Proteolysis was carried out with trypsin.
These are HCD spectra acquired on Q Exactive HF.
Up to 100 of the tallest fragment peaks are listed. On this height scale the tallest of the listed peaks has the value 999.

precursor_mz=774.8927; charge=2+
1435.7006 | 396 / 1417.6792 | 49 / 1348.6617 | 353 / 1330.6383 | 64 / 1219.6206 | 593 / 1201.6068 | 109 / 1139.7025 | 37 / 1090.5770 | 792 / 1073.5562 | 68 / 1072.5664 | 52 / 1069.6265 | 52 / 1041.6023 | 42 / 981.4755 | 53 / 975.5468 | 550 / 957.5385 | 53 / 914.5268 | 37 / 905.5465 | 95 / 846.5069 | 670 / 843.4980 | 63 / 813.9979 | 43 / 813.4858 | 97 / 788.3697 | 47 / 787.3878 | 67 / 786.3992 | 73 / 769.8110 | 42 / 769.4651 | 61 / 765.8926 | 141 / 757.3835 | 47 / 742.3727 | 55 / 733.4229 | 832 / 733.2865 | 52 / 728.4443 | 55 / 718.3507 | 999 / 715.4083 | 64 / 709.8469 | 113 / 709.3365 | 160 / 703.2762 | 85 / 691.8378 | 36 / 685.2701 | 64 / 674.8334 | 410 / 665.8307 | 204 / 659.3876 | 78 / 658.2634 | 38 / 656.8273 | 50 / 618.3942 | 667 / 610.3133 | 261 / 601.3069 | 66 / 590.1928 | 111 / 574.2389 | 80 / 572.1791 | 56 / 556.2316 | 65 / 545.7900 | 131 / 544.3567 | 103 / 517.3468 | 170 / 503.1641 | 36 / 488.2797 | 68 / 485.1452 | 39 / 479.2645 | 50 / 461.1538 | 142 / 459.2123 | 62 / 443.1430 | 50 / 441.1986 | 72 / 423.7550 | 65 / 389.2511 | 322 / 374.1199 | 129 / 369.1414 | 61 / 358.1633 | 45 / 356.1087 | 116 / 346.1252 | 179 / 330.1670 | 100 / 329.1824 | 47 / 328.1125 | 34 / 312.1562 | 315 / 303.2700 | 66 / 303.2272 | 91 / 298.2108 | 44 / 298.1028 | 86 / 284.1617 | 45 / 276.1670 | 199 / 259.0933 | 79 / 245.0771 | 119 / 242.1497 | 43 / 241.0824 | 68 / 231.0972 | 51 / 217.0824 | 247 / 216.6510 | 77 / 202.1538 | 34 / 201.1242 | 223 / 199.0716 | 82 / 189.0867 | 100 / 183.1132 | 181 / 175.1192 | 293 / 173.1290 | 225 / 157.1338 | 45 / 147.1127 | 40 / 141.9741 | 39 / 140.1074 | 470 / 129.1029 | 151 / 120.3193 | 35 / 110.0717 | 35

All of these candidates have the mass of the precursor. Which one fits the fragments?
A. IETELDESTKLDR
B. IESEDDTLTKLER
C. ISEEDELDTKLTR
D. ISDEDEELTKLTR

It's C: ISEEDELDTKLTR. The number of matched b and y ions is 3 for A, 12 for B, 23 for C and 10 for D.

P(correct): 99%
Labelled peaks:
y12++	718.3507
y6	733.4229
y9	1090.5770
y7	846.5069
y5	618.3942
y10	1219.6206
y8	975.5468
y11++	674.8334
y12	1435.7006
y11	1348.6617
y3	389.2511
b3-H2O	312.1562
y1	175.1192
y10++	610.3133
int(SE)	217.0824
a2	173.1290
b2	201.1242
y11-H2O++	665.8307
y2	276.1670
b2-H2O	183.1132
int(SEE)	346.1252
y4	517.3468
int(SEED)	461.1538
precursor-H2O++	765.8926
y9++	545.7900
int(EED)	374.1199
int(ED)	245.0771
int(EED-H2O)	356.1087
y10-H2O	1201.6068
int(SE-CO)	189.0867
b3	330.1670
b6	703.2762
int(SE-H2O)	199.0716
b5	574.2389
int(EE)	259.0933
b4-H2O	441.1986
y8++	488.2797
int(EE-H2O)	241.0824
y9-NH3	1073.5562
y10-H2O++	601.3069
b5-H2O	556.2316
y7++	423.7550
y6-H2O	715.4083
b6-H2O	685.2701
b4	459.2123
y8-H2O	957.5385
y9-H2O	1072.5664
int(EE-CO)	231.0972
y12-H2O	1417.6792
int(DEL)	358.1633
int(EEDE)	503.1641
int(SEE-H2O)	328.1125